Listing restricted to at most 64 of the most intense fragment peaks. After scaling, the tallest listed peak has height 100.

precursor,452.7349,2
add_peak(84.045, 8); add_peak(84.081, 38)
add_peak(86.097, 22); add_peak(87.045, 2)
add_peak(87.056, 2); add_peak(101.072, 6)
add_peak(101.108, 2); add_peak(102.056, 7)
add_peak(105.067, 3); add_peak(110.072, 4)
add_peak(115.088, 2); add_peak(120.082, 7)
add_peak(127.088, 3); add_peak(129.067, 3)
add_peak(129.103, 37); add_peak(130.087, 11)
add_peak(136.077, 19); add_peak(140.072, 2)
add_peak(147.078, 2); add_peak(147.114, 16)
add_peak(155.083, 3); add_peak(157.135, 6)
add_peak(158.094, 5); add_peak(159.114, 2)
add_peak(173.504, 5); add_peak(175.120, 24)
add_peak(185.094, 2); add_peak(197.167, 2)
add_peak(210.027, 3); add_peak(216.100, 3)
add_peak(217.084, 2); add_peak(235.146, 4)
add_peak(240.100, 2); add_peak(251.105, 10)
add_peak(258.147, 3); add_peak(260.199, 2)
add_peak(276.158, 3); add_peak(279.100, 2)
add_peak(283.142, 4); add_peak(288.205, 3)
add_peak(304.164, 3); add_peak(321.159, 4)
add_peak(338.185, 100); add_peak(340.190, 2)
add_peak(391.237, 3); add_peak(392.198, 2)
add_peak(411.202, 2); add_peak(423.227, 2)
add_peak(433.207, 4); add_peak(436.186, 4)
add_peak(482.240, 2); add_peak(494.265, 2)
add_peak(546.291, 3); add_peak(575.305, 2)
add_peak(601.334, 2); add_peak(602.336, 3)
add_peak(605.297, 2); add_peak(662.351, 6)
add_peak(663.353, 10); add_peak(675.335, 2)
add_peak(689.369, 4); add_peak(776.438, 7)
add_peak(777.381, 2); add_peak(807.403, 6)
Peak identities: 147.114 is y1, 276.158 is y2, 423.227 is y3, 494.265 is y4, 807.403 is y7, 155.083 is b2, 283.142 is b3, 411.202 is b4, 482.240 is b5, 129.103 is y1-H2O, 130.087 is y1-NH3, 258.147 is y2-H2O, 605.297 is y5-NH3, 127.088 is a2, 84.045 is Imm-E-H2O, 84.081 is Imm-K-NH3, 101.072 is Imm-Q, 101.108 is Imm-K, 102.056 is Imm-E, 120.082 is Imm-F
Ranking:
#1 PGQQAFEK: 90%
Molecular formula: C40H61N11O13
Calculated monoisotopic mass: 903.4450 Da
Precursor error: +11.3 ppm
Matched intensity: 36%
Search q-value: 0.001
Precursor neutral mass: 903.455 Da
Order not shown by the fragments: none

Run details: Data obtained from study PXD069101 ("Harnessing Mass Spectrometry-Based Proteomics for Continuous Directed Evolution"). Organism(s): Saccharomyces cerevisiae. The sample: method: nano C18 LC, Orbitrap Fusion DDA, label-free. Digestion protease: trypsin. Peptide fragmentation: HCD.